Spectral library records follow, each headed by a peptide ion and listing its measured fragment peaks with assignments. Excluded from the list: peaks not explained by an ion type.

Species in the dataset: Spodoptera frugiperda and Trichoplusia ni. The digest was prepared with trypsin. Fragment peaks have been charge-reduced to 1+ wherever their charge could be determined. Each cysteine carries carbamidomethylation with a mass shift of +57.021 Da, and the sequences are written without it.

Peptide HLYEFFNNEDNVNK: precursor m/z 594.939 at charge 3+
110.072|262 = imm H / 120.081|999 = imm F / 129.103|197 = y1-H2O / 130.087|82 = y1-NH3 / 136.076|134 = imm Y / 147.113|119 = y1 /
223.156|140 = a2 / 244.130|41 = y2-NH3 / 251.150|264 = b2 / 261.156|146 = y2 / 360.225|31 = y3 / 396.206|109 = b3-H2O /
414.218|57 = b3 / 474.268|44 = y4 / 543.256|162 = b4 / 589.295|59 = y5 / 662.330|60 = a5 / 672.315|30 = b5-H2O /
690.326|136 = b5 / 837.394|27 = b6
Match confidence: high